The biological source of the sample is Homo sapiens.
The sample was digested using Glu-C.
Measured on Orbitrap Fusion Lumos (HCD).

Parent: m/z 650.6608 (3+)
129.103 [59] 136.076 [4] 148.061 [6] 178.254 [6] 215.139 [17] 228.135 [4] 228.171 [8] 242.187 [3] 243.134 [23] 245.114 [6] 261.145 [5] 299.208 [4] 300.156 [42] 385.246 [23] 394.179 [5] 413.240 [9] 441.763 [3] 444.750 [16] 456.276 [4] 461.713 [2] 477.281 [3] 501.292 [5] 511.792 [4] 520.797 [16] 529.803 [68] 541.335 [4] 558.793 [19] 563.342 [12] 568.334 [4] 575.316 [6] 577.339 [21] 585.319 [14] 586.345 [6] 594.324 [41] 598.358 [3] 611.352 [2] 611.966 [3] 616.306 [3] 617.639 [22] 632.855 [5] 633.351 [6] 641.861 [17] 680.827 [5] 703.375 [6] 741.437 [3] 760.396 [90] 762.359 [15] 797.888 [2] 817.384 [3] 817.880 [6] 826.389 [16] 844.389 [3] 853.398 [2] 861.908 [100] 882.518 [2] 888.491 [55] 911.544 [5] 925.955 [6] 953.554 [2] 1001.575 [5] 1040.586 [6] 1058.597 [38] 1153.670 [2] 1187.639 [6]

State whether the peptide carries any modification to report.
No, none to report.

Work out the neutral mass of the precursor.
Take the m/z, subtract 1.00728, multiply what remains by 3, and you get 1948.961 Da.

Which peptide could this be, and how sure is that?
{"VKAQYEDIANRSRAEAE": "confident"}

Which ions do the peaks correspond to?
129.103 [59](unassigned) 136.076 [4](Imm-Y) 148.061 [6](y1) 178.254 [6](unassigned) 215.139 [17](unassigned) 228.135 [4](unassigned) 228.171 [8](b2) 242.187 [3](unassigned) 243.134 [23](unassigned) 245.114 [6](unassigned) 261.145 [5](unassigned) 299.208 [4](b3) 300.156 [42](internal-DIA) 385.246 [23](unassigned) 394.179 [5](unassigned) 413.240 [9](unassigned) 441.763 [3](unassigned) 444.750 [16](unassigned) 456.276 [4](unassigned) 461.713 [2](unassigned) 477.281 [3](unassigned) 501.292 [5](unassigned) 511.792 [4](unassigned) 520.797 [16](unassigned) 529.803 [68](unassigned) 541.335 [4](unassigned) 558.793 [19](y10(2+)) 563.342 [12](unassigned) 568.334 [4](unassigned) 575.316 [6](unassigned) 577.339 [21](unassigned) 585.319 [14](unassigned) 586.345 [6](unassigned) 594.324 [41](unassigned) 598.358 [3](unassigned) 611.352 [2](unassigned) 611.966 [3](unassigned) 616.306 [3](y11(2+)) 617.639 [22](y16(3+)) 632.855 [5](unassigned) 633.351 [6](unassigned) 641.861 [17](unassigned) 680.827 [5](y12(2+)) 703.375 [6](unassigned) 741.437 [3](unassigned) 760.396 [90](unassigned) 762.359 [15](y13(2+)) 797.888 [2](unassigned) 817.384 [3](unassigned) 817.880 [6](y14-NH3(2+)) 826.389 [16](y14(2+)) 844.389 [3](unassigned) 853.398 [2](y15-NH3(2+)) 861.908 [100](y15(2+)) 882.518 [2](unassigned) 888.491 [55](unassigned) 911.544 [5](unassigned) 925.955 [6](y16(2+)) 953.554 [2](unassigned) 1001.575 [5](unassigned) 1040.586 [6](unassigned) 1058.597 [38](unassigned) 1153.670 [2](unassigned) 1187.639 [6](unassigned)